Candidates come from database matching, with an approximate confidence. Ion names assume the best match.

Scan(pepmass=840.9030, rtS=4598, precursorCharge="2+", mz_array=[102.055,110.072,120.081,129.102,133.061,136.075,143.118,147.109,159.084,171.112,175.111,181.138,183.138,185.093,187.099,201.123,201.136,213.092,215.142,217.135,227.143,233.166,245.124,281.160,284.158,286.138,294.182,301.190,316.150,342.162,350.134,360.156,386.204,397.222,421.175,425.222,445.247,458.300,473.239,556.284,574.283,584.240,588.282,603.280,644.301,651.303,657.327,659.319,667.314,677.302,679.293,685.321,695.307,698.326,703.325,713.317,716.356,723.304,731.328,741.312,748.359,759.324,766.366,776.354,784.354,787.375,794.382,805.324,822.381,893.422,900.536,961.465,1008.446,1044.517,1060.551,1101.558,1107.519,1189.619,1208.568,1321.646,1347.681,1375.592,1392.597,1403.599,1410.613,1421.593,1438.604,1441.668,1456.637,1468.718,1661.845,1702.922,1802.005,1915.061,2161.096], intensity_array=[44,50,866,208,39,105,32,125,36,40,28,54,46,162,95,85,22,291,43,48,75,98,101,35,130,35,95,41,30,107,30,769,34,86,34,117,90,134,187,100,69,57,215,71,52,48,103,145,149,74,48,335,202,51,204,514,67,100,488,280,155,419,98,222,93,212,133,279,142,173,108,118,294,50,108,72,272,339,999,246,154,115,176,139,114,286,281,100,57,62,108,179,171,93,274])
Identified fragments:
* 294.182 = y2 +FK
* 425.222 = y3 +M
* 588.282 = y4 +Y
* 659.319 = y5 +A
* 893.422 = y7 +YA
* 1008.446 = y8 +D
* 1107.519 = y9 +V
* 1208.568 = y10 +T
* 1321.646 = y11 +I
* 1468.718 = y12 +F
* 360.156 = b3 +DPF
* 473.239 = b4 +I
* 574.283 = b5 +T
* 129.102 = y1-H2O
* 556.284 = b5-H2O
* 185.093 = a2
* 445.247 = a4
* 316.150 = int. TVD
* 350.134 = int. DYA
* 120.081 = F immonium
* 136.075 = Y immonium
Candidates:
- DPFITVDYAAYMFK: 98%
Modified residues: none | Monoisotopic mass: 1679.7905 Da | Error: +0.5 ppm | Explained intensity: 35% | Bonds covered: 10 of 13 | Neutral mass: 1679.791 Da | Specificity: one end was not made by the enzyme | Residues the ladder does not order: D1-P2, Y8-A9, F13-K14

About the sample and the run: Cleaved with trypsin.